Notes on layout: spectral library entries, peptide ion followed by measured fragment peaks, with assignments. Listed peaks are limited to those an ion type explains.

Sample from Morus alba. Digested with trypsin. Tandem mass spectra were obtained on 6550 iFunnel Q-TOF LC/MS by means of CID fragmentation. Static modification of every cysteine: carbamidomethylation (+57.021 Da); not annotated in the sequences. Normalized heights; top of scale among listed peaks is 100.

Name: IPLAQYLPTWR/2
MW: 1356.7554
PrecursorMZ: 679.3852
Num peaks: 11
70.064 52 P immonium
86.094 44 L/I immonium
211.146 50 b2
559.296 93 y4
622.839 62 y10^2
623.344 74 y10^2 isotope
670.866 51 precursor-17^2
686.387 76 b6
835.450 41 y6
963.492 35 y7
1034.541 100 y8
Est. probability: 99%